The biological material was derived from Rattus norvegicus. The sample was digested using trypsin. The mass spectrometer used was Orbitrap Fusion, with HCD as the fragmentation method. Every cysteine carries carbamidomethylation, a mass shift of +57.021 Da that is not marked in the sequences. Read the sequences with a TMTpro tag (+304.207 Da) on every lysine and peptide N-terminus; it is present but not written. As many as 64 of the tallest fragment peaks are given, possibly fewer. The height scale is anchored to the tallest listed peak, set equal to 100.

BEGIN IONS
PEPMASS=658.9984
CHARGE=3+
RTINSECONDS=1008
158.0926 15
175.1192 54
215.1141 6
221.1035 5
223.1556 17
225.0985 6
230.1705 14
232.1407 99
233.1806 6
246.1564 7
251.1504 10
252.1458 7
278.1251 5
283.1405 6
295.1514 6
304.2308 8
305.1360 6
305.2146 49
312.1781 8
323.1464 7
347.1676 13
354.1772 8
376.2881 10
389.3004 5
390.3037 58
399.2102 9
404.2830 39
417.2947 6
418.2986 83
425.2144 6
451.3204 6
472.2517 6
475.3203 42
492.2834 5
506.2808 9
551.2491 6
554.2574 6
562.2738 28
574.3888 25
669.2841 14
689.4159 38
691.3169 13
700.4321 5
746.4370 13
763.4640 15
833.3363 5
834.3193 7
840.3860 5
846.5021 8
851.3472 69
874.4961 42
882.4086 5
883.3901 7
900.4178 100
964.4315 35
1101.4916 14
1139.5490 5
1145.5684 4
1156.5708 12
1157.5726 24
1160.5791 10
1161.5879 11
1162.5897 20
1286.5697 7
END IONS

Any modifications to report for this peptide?
None.

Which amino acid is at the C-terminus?
Arginine (R).

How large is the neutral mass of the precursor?
Take the m/z, subtract 1.00728, multiply what remains by 3, and you get 1973.973 Da.

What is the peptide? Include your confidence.
VAVDGQHICEYSHR
Confidence: very strong, 99%

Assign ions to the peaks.
| m/z | ion |
|---|---|
| 158.0926 | y1-NH3 |
| 175.1192 | y1 |
| 223.1556 | int(HI-CO) |
| 225.0985 | int(SH) |
| 251.1504 | int(HI) |
| 295.1514 | y2-NH3 |
| 305.2146 | cleaved tag |
| 312.1781 | y2 |
| 323.1464 | int(GQH) |
| 376.2881 | a1 |
| 399.2102 | y3 |
| 404.2830 | b1 |
| 475.3203 | b2 |
| 506.2808 | b7^2 |
| 551.2491 | y8^2 |
| 562.2738 | y4 |
| 574.3888 | b3 |
| 689.4159 | b4 |
| 691.3169 | y5 |
| 746.4370 | b5 |
| 833.3363 | y6-H2O |
| 834.3193 | y6-NH3 |
| 846.5021 | a6 |
| 851.3472 | y6 |
| 874.4961 | b6 |
| 964.4315 | y7 |
| 1101.4916 | y8 |
| 1286.5697 | y10 |